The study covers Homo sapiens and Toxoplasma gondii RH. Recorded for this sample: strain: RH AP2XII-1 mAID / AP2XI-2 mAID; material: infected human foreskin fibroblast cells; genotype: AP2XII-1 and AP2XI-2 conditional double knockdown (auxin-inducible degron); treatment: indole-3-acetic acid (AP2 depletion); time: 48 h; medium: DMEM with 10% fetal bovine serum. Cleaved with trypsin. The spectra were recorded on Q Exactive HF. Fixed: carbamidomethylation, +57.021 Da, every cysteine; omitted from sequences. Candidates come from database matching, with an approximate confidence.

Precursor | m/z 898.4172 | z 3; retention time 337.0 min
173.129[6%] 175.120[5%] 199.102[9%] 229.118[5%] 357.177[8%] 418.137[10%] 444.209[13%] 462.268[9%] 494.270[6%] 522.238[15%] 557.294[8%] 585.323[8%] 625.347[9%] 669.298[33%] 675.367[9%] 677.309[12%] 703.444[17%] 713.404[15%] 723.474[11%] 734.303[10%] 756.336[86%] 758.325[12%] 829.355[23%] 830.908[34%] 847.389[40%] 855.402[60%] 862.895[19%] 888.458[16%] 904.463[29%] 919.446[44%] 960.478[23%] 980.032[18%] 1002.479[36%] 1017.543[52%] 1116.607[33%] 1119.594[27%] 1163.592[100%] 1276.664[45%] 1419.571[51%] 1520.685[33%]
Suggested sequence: ALSM(+15.99)AEDLLQSVCEQFVSFCQSK (prob. 90%)
Modified residues: oxidation on M4 | Molecular formula: C114H181N29O40S3 | Calculated mass: 2692.2183 Da | Backbone bonds with an ion: 8 of 22 | Order not fixed by the main ion series: A1-D7, Q10-Q15, C20-K23
Identified fragments: y4 = 522.24 | y5 = 669.30 | y6 = 756.34 | y7 = 855.40 | y8 = 1002.48 | b7 = 734.30 | b8 = 847.39 | b9 = 960.48 | CEQ internal = 418.14